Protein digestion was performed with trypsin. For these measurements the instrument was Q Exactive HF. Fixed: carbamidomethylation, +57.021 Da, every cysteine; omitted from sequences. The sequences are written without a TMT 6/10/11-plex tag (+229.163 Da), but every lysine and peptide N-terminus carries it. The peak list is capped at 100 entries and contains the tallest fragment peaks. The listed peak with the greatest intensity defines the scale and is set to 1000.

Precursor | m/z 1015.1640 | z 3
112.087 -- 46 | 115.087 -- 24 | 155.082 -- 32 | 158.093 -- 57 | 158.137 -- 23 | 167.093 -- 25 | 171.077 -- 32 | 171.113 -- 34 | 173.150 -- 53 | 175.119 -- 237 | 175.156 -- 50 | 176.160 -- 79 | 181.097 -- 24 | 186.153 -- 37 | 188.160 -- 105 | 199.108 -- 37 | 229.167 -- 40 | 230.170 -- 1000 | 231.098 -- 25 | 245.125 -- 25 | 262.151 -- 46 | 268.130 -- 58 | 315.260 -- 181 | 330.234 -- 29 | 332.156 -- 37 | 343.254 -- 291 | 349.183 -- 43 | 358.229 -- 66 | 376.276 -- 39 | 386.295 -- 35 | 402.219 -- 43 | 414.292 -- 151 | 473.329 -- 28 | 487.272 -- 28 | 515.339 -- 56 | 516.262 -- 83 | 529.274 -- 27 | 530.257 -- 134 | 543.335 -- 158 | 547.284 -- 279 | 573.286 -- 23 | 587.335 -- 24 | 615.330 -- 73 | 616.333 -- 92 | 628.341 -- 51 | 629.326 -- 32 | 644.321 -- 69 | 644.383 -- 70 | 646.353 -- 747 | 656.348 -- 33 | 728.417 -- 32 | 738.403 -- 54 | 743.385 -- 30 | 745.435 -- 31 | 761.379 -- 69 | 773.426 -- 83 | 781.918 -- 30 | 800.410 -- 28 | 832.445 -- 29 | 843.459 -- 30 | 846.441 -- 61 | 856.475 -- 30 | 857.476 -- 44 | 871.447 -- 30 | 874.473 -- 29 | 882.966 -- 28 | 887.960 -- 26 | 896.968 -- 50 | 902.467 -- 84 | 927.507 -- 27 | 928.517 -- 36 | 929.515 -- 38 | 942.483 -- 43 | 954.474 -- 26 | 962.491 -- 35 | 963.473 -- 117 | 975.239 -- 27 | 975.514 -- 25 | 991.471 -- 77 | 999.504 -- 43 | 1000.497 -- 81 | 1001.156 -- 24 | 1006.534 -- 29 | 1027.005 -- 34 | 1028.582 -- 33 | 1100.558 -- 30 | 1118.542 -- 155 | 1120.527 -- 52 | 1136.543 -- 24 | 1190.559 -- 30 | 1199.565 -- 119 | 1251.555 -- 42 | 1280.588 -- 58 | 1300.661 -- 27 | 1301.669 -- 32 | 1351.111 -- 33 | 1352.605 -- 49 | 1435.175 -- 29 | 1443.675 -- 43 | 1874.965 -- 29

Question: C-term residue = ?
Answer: Residue: arginine (R).

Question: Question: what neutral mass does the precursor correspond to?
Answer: The neutral mass is 3042.470 Da, from (m/z − 1.00728) × 3.

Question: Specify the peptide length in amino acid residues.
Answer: It has 23 residues.

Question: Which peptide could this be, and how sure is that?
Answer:
1. LAETEETDKSETMETEDVPTSSR, very high, 99%

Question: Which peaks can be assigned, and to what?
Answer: 112.087: immonium R-NH3, 158.093: y1-NH3, 171.113: internal PT-CO, 175.119: y1, 181.097: internal PT-H2O, 199.108: internal PT, 230.170: whole tag, 231.098: internal ET, 245.125: y2-NH3, 262.151: y2, 315.260: a1, 332.156: y3-NH3, 343.254: b1, 349.183: y3, 386.295: a2, 414.292: b2, 515.339: a3, 529.274: y5-H2O, 530.257: y5-NH3, 543.335: b3, 547.284: y5, 628.341: y6-H2O, 629.326: y6-NH3, 644.383: b4, 646.353: y6, 738.403: b9^2+, 745.435: a5, 761.379: y7, 773.426: b5, 781.918: b10^2+, 846.441: b11^2+, 874.473: a6, 887.960: b12-H2O^2+, 896.968: b12^2+, 902.467: b6, 954.474: y15-H2O^2+, 962.491: b13^2+, 963.473: y15^2+, 991.471: y9, 1027.005: b14^2+, 1118.542: b8, 1190.559: b17-H2O^2+, 1199.565: b17^2+, 1251.555: y11, 1351.111: y22^2+, 1352.605: y12, 1435.175: b22^2+